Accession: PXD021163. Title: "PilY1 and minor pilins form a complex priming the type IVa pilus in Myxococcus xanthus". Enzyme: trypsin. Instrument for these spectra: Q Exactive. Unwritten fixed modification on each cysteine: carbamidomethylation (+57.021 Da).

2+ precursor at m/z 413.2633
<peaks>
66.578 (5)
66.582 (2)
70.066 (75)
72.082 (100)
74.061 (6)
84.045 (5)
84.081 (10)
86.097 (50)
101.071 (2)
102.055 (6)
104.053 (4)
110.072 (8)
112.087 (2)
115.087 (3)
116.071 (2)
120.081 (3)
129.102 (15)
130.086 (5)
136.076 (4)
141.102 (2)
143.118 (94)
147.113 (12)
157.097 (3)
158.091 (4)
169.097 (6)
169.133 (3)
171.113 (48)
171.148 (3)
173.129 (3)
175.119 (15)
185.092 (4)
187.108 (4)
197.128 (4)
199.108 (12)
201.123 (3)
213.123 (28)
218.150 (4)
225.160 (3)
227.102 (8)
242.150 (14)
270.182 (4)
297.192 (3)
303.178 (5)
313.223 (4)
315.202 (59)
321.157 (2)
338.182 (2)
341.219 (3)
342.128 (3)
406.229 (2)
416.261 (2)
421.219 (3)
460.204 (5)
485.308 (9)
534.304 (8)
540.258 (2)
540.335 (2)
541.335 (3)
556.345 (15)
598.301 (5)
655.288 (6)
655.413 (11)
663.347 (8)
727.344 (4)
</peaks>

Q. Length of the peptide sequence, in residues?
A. Residues: 9.

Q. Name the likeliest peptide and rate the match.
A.
1) AVVAAVPAK (prob. 99%)

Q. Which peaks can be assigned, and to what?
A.
y1	147.113
y2	218.150
y3	315.202
y5	485.308
y6	556.345
y7	655.413
b2	171.113
b3	270.182
b4	341.219
y1-H2O	129.102
y1-NH3	130.086
y2-NH3	201.123
y3-H2O	297.192
a2	143.118
a4	313.223
internal PA-CO	141.102
internal PA	169.097
internal VP-CO	169.133
internal VP	197.128
internal VAA	242.150
imm P	70.066
imm V	72.082
imm K-NH3	84.081

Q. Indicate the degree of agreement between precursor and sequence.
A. The m/z calculates to 413.2633, so the error is +0.1 ppm.

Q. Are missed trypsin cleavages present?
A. Missed sites: 0.